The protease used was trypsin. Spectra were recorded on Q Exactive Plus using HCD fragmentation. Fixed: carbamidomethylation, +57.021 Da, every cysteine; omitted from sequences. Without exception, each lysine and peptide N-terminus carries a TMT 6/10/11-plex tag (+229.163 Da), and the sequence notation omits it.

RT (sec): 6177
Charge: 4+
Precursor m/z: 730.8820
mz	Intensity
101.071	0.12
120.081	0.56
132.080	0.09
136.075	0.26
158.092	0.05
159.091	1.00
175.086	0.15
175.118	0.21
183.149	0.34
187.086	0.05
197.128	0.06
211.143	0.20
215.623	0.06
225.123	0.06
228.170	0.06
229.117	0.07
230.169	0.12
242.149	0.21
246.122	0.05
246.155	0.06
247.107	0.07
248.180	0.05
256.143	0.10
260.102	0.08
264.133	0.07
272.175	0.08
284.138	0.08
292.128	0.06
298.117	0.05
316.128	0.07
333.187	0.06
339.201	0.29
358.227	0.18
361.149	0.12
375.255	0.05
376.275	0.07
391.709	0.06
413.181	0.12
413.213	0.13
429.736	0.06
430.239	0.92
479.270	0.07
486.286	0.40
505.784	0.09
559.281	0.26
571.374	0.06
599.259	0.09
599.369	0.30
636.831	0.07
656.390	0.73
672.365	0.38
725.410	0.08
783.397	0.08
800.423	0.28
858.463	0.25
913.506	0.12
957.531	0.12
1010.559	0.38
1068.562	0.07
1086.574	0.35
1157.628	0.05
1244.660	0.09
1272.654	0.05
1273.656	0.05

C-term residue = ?
Arginine, R.

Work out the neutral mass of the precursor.
Multiplying (m/z − 1.00728) by 4 gives a neutral mass of 2919.499 Da.

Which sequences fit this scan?
QQLGW(+15.99)VEWLQYSFPLQLEPSAR
Confidence in the match: 0.90
Could also be: -

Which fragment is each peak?
175.118: y1; 246.155: y2; 333.187: y3; 430.239: y4; 215.623: y4++; 559.281: y5; 672.365: y6; 800.423: y7; 913.506: y8; 1010.559: y9; 505.784: y9++; 1157.628: y10; 1244.660: y11; 358.227: b1; 486.286: b2; 599.369: b3; 656.390: b4; 858.463: b5; 957.531: b6; 1086.574: b7; 1272.654: b8; 158.092: y1-NH3; 413.213: y4-NH3; 783.397: y7-NH3; 391.709: y7-H2O++; 1068.562: b7-H2O; 571.374: a3; 183.149: internal PL-CO; 211.143: internal PL; 229.117: internal VE; 242.149: internal QL; 260.102: internal GW(+15.99); 264.133: internal QY-CO; 292.128: internal QY; 298.117: internal EW-H2O; 316.128: internal EW; 339.201: internal PLQ; 101.071: imm Q; 120.081: imm F; 136.075: imm Y; 159.091: imm W; 230.169: intact tag; 1273.656: b8 13C

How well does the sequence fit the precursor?
We calculate m/z 730.8853, so the error is -4.6 ppm.

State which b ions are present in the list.
b1, b2, b3, b4, b5, b6, b7 and b8.